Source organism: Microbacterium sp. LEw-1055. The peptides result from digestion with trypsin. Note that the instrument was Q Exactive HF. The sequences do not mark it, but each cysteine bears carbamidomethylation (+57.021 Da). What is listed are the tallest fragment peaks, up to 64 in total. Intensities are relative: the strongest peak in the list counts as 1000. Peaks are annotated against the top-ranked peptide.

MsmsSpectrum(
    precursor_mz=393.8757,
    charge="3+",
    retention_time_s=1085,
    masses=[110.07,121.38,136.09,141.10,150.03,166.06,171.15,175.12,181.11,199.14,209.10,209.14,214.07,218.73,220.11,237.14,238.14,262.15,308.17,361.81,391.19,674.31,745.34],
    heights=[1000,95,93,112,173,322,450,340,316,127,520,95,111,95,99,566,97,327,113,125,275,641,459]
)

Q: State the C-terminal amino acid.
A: R, that is, arginine.

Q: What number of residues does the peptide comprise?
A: Number of residues: 11.

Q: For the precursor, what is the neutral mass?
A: Neutral mass: 1178.605 Da; formula: (m/z − 1.00728) × 3.

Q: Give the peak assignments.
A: 175.12 [y_1+]; 262.15 [y_2+]; 391.19 [y_3+]; 674.31 [y_6+]; 745.34 [y_7+]; 199.14 [b_2+]; 171.15 [a_2+]; 181.11 [internal HA-CO]; 209.10 [internal HA]; 209.14 [internal VH-CO]; 237.14 [internal VH]; 308.17 [internal VHA]; 110.07 [H immonium]

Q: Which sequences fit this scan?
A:
#1 VVVHAPADESR (99%)

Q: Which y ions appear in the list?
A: y1, y2, y3, y6 and y7.

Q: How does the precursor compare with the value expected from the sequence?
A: We calculate m/z 393.8754, so the error is +0.7 ppm.

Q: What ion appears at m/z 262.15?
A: m/z 262.15 is identified as y_2+, representing the last 2 residues (SR), charge 1+.